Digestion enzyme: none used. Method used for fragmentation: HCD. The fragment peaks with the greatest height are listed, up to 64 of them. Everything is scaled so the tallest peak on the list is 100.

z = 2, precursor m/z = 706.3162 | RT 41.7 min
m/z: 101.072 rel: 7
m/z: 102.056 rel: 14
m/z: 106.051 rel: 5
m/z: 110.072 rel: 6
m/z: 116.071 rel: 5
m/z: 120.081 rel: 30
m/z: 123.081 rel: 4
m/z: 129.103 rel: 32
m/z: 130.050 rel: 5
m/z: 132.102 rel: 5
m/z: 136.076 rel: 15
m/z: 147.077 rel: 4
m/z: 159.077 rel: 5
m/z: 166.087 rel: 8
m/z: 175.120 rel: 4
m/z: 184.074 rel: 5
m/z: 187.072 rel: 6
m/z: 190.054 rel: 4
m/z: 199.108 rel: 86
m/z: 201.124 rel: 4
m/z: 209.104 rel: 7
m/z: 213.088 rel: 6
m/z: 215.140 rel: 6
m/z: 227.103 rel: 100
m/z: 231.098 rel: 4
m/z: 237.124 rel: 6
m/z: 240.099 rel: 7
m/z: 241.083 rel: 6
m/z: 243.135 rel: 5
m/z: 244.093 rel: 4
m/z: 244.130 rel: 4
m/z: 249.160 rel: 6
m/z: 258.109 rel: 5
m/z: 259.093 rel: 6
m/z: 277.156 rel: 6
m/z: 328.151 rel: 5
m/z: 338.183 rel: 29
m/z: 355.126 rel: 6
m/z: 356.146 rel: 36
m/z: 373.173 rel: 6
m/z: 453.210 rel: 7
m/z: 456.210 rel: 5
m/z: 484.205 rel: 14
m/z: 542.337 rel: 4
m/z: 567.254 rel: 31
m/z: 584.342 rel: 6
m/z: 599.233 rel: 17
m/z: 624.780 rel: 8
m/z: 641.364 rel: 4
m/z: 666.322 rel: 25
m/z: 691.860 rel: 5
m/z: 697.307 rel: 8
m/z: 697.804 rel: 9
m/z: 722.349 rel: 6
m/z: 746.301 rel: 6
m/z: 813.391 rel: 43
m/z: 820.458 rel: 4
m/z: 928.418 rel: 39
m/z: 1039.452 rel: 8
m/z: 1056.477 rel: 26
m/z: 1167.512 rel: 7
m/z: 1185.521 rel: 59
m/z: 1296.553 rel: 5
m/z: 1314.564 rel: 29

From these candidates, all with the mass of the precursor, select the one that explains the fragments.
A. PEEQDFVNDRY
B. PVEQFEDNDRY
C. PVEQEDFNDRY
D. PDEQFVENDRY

A - PEEQDFVNDRY. Series b and y, matched ions: 14 for A, 4 for B, 4 for C and 5 for D.

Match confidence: secure, 99%
Assigned peaks:
Q immonium	101.07
E immonium	102.06
F immonium	120.08
Y immonium	136.08
a2	199.11
b2	227.10
internal-EE-CO	231.10
internal-EQ-H2O	240.10
internal-EE-H2O	241.08
internal-QD	244.09
internal-EQ	258.11
internal-EE	259.09
a3	328.15
y2	338.18
b3	356.15
y3	453.21
a4	456.21
b4	484.21
y4	567.25
b5	599.23
y5	666.32
prec-H2O++	697.31
prec-NH3++	697.80
b6	746.30
y6	813.39
y7	928.42
y8-NH3	1039.45
y8	1056.48
y9-H2O	1167.51
y9	1185.52
y10-H2O	1296.55
y10	1314.56